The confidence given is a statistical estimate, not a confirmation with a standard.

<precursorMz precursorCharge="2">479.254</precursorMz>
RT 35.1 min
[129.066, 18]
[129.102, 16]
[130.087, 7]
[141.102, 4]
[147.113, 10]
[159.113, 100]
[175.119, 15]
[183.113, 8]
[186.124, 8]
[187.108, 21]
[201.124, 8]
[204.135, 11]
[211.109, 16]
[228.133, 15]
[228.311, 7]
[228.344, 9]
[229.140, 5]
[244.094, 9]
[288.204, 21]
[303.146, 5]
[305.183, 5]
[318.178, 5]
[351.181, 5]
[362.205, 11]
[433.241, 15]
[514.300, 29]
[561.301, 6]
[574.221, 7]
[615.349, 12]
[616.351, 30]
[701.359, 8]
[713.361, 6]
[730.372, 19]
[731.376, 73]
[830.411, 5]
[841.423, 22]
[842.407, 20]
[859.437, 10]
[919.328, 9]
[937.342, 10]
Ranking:
  VQDTPELR - very strong, 98%
Modifications: none
Elemental formula: C40H68N12O15
Matched intensity: 20%
Bond coverage: 5 of 7
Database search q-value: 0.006
Protein match: peptidylprolyl isomerase (cbf2, A0AAX2J2Y4)
Protein positions: 52-59
Precursor neutral mass: 956.493 Da
Ion assignments:
y1: 175.12
b2-NH3: 211.11
b2: 228.13
y2: 288.20
y4: 514.30
y5: 615.35
y6: 730.37

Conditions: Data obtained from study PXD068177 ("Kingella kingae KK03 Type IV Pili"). This one is from Kingella kingae PYKK081. Sample conditions: strain: KK03; genotype: wild type; material: purified type IV pili; medium: chocolate agar. Protease: trypsin. Data were collected on Orbitrap Exploris 480.